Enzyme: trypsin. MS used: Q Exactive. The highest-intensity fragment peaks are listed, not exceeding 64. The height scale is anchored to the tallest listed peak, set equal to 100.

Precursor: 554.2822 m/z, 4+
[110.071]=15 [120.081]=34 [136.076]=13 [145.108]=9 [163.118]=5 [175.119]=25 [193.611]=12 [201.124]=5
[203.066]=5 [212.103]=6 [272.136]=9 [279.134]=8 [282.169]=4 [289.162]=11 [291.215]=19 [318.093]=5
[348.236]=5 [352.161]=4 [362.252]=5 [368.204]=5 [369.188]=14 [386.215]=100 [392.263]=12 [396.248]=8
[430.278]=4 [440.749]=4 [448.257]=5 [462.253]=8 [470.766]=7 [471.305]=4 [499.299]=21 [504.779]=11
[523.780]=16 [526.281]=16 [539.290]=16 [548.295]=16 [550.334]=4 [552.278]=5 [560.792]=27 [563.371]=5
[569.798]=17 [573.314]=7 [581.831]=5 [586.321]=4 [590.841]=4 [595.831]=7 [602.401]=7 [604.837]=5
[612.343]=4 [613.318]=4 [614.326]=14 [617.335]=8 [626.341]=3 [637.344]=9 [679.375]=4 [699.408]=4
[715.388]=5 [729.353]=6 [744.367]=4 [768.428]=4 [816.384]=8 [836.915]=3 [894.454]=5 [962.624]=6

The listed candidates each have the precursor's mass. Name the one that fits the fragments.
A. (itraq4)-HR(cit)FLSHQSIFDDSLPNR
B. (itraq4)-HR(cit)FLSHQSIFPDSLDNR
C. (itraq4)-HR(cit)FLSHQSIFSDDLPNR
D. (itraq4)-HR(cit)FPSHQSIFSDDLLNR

Chosen: C ((itraq4)-HR(cit)FLSHQSIFSDDLPNR). Totals of matched b and y ions: 13 for A, 10 for B, 15 for C and 4 for D.

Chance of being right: 85%
Ions assigned: y3 386.215; imm F 120.081; b8-18(2+) 560.792; y1 175.119; y4 499.299; b8(2+) 569.798; b7(2+) 526.281; imm H 110.071; y3-17 369.188; y5 614.326; y3(2+) 193.611; y2 289.162; y2-17 272.136; intact tag 145.108; b6(2+) 462.253; y7 816.384; b9-18(2+) 617.335; int PN 212.103; y6 729.353; int SD 203.066; y3-18 368.204; int LS 201.124; int SDD 318.093; b5-18 768.428; b3 586.321; b4 699.408; b1 282.169; b9(2+) 626.341